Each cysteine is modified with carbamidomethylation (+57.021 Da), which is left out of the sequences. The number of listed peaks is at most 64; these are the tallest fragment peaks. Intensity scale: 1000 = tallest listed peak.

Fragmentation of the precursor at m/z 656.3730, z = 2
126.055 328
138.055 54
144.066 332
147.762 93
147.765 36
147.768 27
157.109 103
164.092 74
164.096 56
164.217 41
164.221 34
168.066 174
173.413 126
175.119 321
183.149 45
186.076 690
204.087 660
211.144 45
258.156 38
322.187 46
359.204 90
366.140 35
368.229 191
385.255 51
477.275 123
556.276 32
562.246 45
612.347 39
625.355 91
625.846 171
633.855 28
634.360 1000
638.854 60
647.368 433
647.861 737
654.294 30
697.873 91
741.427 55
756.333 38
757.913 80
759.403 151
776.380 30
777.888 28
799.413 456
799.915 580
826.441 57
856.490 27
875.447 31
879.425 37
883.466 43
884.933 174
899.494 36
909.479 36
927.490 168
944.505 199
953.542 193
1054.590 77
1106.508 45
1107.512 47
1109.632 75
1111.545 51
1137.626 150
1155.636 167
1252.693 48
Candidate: RTTPPTTATPIR (high)
Calculated monoisotopic mass: 1310.7306 Da
Precursor error: +0.6 ppm
Bonds covered: 7 of 11
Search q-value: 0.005
Precursor neutral mass: 1310.731 Da
Order not fixed by the main ion series: P5-A8, P10-I11
Peak labels:
126.055 328 n/a
138.055 54 n/a
144.066 332 n/a
147.762 93 n/a
147.765 36 n/a
147.768 27 n/a
157.109 103 y1-H2O
164.092 74 n/a
164.096 56 n/a
164.217 41 n/a
164.221 34 n/a
168.066 174 n/a
173.413 126 n/a
175.119 321 y1
183.149 45 n/a
186.076 690 n/a
204.087 660 n/a
211.144 45 n/a
258.156 38 b2
322.187 46 n/a
359.204 90 b3
366.140 35 n/a
368.229 191 y3-NH3
385.255 51 y3
477.275 123 y9++
556.276 32 n/a
562.246 45 n/a
612.347 39 n/a
625.355 91 n/a
625.846 171 n/a
633.855 28 n/a
634.360 1000 n/a
638.854 60 n/a
647.368 433 p-H2O++
647.861 737 p-NH3++
654.294 30 n/a
697.873 91 n/a
741.427 55 y7-H2O
756.333 38 n/a
757.913 80 n/a
759.403 151 n/a
776.380 30 n/a
777.888 28 n/a
799.413 456 n/a
799.915 580 n/a
826.441 57 b8
856.490 27 y8
875.447 31 n/a
879.425 37 n/a
883.466 43 n/a
884.933 174 n/a
899.494 36 a9
909.479 36 b9-H2O
927.490 168 b9
944.505 199 n/a
953.542 193 y9
1054.590 77 y10
1106.508 45 n/a
1107.512 47 n/a
1109.632 75 a11
1111.545 51 n/a
1137.626 150 b11
1155.636 167 y11
1252.693 48 n/a

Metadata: This sample is of Homo sapiens origin. Conditions of this sample: strain: OVCAR-3; material: secretome (conditioned culture medium); genotype: COSMC knockout (SimpleCell); medium: RPMI 1640 with 10% fetal calf serum; health: ovarian cancer; extract: VVA lectin weak affinity chromatography Tn-glycopeptide enrichment. The digestion used trypsin. The mass spectrometer used was Orbitrap Fusion, with HCD as the fragmentation method.